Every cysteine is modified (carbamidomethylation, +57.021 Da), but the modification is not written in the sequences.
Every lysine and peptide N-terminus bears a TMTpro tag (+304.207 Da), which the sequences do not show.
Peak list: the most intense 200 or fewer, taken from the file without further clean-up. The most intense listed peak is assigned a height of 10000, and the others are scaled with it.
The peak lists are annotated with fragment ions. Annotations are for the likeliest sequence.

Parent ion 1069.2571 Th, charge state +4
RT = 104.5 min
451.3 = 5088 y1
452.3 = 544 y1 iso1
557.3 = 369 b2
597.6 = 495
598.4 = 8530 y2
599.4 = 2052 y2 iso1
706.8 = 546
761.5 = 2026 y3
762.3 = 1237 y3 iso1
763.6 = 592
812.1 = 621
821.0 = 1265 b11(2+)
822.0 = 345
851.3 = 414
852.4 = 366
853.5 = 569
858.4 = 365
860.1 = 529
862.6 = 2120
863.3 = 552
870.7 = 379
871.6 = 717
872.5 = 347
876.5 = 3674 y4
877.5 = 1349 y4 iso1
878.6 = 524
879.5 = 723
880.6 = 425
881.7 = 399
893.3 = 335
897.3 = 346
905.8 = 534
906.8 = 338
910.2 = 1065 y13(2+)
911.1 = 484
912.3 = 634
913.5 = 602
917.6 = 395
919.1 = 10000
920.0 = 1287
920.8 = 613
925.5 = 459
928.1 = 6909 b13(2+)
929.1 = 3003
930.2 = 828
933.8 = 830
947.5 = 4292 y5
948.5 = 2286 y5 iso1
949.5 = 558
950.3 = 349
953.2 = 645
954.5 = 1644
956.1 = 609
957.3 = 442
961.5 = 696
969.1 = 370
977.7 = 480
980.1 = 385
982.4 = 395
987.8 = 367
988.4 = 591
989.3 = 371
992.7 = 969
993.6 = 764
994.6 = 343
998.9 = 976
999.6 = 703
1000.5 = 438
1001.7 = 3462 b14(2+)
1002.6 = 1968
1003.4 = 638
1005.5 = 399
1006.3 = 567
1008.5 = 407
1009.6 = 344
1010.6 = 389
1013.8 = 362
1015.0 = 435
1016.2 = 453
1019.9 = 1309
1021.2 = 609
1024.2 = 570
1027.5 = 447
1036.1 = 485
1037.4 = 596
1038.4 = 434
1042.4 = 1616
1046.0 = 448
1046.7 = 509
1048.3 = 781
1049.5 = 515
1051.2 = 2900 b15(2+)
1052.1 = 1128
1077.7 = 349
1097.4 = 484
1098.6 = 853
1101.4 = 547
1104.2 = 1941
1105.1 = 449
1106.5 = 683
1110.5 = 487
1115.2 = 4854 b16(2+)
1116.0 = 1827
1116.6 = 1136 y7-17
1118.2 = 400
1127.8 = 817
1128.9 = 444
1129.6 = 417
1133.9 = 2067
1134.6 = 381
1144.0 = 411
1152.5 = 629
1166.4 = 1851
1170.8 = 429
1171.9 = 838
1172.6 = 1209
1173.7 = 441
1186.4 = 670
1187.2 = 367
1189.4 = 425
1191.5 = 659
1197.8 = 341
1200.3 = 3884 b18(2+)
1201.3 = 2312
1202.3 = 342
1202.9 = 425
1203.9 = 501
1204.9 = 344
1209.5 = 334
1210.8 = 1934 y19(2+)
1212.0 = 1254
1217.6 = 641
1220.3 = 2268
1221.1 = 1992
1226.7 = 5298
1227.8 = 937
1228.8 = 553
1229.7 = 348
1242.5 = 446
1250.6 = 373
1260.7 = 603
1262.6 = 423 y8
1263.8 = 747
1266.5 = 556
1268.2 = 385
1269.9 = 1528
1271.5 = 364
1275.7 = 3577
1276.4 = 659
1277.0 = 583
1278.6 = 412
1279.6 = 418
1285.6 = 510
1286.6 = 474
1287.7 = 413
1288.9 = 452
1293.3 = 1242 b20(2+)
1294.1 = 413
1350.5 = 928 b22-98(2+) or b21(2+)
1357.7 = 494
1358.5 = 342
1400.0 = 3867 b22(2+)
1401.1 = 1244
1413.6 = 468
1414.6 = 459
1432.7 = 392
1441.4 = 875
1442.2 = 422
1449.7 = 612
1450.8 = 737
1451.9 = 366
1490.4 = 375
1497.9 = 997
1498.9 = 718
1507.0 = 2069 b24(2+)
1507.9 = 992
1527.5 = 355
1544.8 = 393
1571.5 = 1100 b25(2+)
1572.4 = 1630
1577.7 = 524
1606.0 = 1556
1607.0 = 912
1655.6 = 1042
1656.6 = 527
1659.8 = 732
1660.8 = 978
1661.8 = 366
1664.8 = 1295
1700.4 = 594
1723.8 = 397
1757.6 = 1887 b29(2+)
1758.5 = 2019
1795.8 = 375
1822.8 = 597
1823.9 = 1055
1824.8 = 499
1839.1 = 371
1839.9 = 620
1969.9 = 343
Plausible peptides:
- HDSEQDNS(+79.97)DNNTIFVQGLGENVTIESVADYFK (50%)
- HDS(+79.97)EQDNSDNNTIFVQGLGENVTIESVADYFK (20%)
- HDSEQDNSDNNT(+79.97)IFVQGLGENVTIESVADYFK (15%)
- none of these (15%)
The fragments leave the site open.

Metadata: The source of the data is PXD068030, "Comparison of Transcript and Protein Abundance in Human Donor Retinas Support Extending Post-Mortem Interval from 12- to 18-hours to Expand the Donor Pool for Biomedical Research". Sample: Homo sapiens. Experimental condition: material: retina (macular punch inferior to fovea); mixed in multiplex: post-mortem interval 12 h and 18 h, 7 donors; fraction: high pH fraction 25% acetonitrile. For digestion, trypsin was used. The instrument was Orbitrap Eclipse, and the fragmentation method was CID. Fragment tolerance: 0.5 m/z.